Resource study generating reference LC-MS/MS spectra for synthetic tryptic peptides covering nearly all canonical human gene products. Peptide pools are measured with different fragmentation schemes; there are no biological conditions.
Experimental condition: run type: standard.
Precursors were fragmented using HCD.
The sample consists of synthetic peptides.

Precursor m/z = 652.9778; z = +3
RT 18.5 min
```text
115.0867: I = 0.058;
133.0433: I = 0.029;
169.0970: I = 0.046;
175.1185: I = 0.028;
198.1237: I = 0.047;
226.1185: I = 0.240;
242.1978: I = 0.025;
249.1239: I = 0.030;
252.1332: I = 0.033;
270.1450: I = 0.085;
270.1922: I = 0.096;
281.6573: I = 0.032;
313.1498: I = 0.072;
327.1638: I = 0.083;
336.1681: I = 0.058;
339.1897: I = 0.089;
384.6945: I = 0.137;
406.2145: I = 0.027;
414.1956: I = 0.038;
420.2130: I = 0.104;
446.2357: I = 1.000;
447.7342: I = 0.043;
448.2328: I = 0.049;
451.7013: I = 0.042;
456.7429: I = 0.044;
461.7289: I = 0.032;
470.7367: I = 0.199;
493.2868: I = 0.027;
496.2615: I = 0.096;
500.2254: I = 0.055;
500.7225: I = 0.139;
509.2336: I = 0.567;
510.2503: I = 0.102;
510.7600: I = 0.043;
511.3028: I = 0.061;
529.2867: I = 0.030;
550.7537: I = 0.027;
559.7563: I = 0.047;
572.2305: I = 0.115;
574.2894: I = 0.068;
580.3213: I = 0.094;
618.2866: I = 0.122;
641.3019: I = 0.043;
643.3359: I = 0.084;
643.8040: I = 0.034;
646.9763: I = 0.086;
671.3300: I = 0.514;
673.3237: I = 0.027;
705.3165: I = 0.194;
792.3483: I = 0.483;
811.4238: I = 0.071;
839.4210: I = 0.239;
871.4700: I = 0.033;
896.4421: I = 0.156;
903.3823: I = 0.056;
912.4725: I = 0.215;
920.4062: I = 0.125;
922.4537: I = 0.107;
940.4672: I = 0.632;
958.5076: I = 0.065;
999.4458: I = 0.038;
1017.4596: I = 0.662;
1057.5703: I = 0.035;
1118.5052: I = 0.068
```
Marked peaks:
175.1185,y(1) +R
446.2357,y(4) +PSS
618.2866,y(6) +GD
705.3165,y(7) +S
792.3483,y(8) +S
920.4062,y(9) +Q
1017.4596,y(10) +P
509.2336,y(10)++
1118.5052,y(11) +T
559.7563,y(11)++
643.8040,y(13)++ +PA
270.1922,b(2) +RL
511.3028,b(5) +PGS
671.3300,b(6) +C[Carbamidomethyl]
336.1681,b(6)++
384.6945,b(7)++ +P
839.4210,b(8) +A
420.2130,b(8)++
940.4672,b(9) +T
470.7367,b(9)++
903.3823,y(9)-NH3
451.7013,y(9)-H2O++
999.4458,y(10)-H2O
500.2254,y(10)-H2O++
500.7225,y(10)-NH3++
550.7537,y(11)-H2O++
493.2868,b(5)-H2O
327.1638,b(6)-H2O++
922.4537,b(9)-H2O
461.7289,b(9)-H2O++
574.2894,b(11)-H2O++
242.1978,a(2)
643.3359,a(6)
811.4238,a(8)
912.4725,a(9)
646.9763,precursor-H2O+++
169.0970,internal-PA
198.1237,internal-PQ-CO
226.1185,internal-PQ
252.1332,internal-PAT-H2O
270.1450,internal-PAT
313.1498,internal-PQS
414.1956,internal-TPQS
572.2305,internal-PQSSGD
133.0433,immonium C(cam)
Plausible peptides:
- RLPGSC[Carbamidomethyl]PATPQSSGDPSSR | 0.99
PTMs: carbamidomethylation on C6; Molecular formula: C78H129N27O30S; Matched intensity: 87%; Backbone bonds with an ion: 12 of 18; Neutral mass: 1955.912 Da; Order not fixed by the main ion series: R1-L2, P3-S5, G14-D15, P16-S18